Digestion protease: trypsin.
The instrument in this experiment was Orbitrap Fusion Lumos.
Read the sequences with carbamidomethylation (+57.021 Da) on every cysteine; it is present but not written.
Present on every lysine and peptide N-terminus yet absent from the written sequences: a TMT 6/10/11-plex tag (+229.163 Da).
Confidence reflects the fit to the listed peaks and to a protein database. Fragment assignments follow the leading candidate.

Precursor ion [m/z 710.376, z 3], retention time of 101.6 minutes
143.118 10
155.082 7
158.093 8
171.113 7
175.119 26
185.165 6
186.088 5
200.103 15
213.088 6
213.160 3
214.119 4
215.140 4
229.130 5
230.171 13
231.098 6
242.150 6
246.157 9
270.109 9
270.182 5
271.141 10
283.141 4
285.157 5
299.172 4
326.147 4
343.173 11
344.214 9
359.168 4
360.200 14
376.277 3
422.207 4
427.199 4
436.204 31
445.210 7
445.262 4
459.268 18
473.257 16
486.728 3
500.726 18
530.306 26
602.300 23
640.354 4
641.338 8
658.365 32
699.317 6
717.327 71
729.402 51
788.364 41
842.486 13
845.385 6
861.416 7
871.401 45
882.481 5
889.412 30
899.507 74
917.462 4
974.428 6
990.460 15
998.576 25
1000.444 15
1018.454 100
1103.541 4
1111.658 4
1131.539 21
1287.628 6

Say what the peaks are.
- y1+ +R, 175.119
- y2+ +A, 246.157
- y3+ +N, 360.200
- y4+ +V, 459.268
- y5+ +A, 530.306
- y6+ +Q, 658.365
- y7+ +A, 729.402
- y8+ +L, 842.486
- y9+ +G, 899.507
- y10+ +V, 998.576
- y11+ +L, 1111.658
- b1+ +N, 344.214
- b2+ +E, 473.257
- b3+ +E, 602.300
- b4+ +D, 717.327
- b5+ +A, 788.364
- b6+ +T, 889.412
- b7+ +E, 1018.454
- b8+ +L, 1131.539
- b10+ +VG, 1287.628
- y1-NH3+, 158.093
- y2-NH3+, 229.130
- y3-NH3+, 343.173
- y6-NH3+, 641.338
- y9-NH3+, 882.481
- b4-H2O+, 699.317
- b6-H2O+, 871.401
- b7-H2O+, 1000.444
- a2+, 445.262
- a6+, 861.416
- a7+, 990.460
- a8+, 1103.541
- int. GL-CO, 143.118
- int. GL, 171.113
- int. LV-CO, 185.165
- int. NA, 186.088
- int. AQ, 200.103
- int. TE-H2O, 213.088
- int. LV, 213.160
- int. VN, 214.119
- int. TE, 231.098
- int. GLA, 242.150
- int. LVG, 270.182
- int. AQA, 271.141
- int. AVN, 285.157
- int. QAV, 299.172
- intact tag, 230.171

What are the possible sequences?
1. NEEDATELVGLAQAVNAR [very high, 99%]

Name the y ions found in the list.
y1, y2, y3, y4, y5, y6, y7, y8, y9, y10 and y11.

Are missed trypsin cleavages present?
The peptide contains none.

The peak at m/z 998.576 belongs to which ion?
m/z 998.576 is due to y10+, that is, the last 10 residues (VGLAQAVNAR), charge 1+.